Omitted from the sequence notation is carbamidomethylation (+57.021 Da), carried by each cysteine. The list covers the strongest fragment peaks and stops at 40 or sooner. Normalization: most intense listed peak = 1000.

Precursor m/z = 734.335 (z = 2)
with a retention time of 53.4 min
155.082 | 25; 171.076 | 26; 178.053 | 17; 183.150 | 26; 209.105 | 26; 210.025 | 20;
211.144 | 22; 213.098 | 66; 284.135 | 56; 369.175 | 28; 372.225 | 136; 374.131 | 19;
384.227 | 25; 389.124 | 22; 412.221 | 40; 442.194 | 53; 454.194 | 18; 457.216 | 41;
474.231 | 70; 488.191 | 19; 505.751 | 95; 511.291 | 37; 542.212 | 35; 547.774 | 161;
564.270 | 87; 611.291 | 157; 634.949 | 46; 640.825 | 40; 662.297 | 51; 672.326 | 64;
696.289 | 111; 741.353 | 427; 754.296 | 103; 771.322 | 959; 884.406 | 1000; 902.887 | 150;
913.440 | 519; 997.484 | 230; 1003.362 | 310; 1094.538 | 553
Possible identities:
- GDSGGPLLCNNVAHG (very high, 99%)
Chemical formula: C59H94N20O22S
Calculated mass: 1466.6572 Da
Share of listed intensity explained: 58%
Taxon: Homo sapiens
Observed mass: 1466.655 Da
Peptide ends: one end was not made by the enzyme
Stretches of unproven order: G1-G5, N10-V12, H14-G15
Interpreted peaks:
- 155.08: GP internal
- 183.15: PL-28 internal
- 209.11: AH internal
- 211.14: PL internal
- 213.10: y2
- 284.14: y3
- 374.13: b5
- 389.12: CNN internal
- 488.19: CNNV internal
- 547.77: y10^2
- 611.29: y6
- 754.30: y7-17
- 771.32: y7
- 884.41: y8
- 997.48: y9
- 1094.54: y10

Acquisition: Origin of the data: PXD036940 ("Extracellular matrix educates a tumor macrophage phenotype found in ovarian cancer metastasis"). Species of origin: Homo sapiens. The sample: clinical group: ovarian cancer metastasis; extract: ECM enrichment, urea solubilization, trypsin digest. The peptides come from proteins digested with trypsin. Acquisition was done on Q Exactive.